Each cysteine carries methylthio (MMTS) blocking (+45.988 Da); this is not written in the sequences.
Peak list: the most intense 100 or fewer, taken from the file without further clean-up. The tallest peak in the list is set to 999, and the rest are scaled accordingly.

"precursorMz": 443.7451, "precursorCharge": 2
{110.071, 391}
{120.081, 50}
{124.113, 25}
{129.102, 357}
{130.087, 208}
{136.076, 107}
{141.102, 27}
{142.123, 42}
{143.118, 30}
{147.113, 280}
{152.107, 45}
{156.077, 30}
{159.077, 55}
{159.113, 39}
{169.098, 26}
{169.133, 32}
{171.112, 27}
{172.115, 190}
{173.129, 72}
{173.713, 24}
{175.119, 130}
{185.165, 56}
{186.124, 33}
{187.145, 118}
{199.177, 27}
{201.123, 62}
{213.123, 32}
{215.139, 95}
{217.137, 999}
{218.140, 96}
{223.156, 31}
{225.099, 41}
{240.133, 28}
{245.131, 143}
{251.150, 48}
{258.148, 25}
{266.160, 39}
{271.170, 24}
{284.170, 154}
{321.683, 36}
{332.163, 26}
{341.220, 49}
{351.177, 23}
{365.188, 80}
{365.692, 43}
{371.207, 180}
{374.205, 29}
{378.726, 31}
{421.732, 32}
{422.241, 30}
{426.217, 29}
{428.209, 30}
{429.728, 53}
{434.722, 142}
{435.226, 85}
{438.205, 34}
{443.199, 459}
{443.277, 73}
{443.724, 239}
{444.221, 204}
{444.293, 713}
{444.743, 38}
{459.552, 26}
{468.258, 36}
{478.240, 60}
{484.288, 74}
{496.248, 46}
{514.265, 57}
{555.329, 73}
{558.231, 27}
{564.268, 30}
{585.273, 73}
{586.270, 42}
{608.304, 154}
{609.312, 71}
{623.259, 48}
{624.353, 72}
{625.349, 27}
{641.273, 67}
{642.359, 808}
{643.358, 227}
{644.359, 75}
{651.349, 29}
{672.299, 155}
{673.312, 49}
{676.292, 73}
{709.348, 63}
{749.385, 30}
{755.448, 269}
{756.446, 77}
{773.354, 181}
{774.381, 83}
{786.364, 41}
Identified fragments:
- 110.071: Imm-H
- 129.102: y1-H2O
- 130.087: y1-NH3
- 147.113: y1
- 159.077: internal-SA
- 173.129: internal-LS-CO
- 201.123: internal-LS
- 217.137: a2
- 218.140: a2 isotope
- 225.099: internal-SH
- 245.131: b2
- 266.160: y2-H2O
- 284.170: y2
- 321.683: y6++
- 332.163: b3
- 371.207: y3
- 484.288: y4
- 555.329: y5
- 624.353: y6-H2O
- 642.359: y6
- 643.358: y6 isotope
- 644.359: y6 2nd isotope
- 755.448: y7
- 756.446: y7 isotope
Proposed sequence: MLSALSHK
P(correct): 99%
PTMs: none; Formula: C38H67N11O11S; Theoretical neutral mass: 885.4742 Da; Share of listed intensity explained: 48%; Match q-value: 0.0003; Protein's organism: Rattus norvegicus; Neutral mass: 885.476 Da

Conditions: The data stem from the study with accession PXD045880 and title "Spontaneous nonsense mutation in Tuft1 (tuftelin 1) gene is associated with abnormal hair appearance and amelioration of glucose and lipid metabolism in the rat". The specimen is from Rattus norvegicus. Sample conditions: strain: BXH6 recombinant inbred; material: liver; genotype: wild type. Protease for the digest: trypsin. Data were collected with HCD fragmentation on Orbitrap Exploris 480.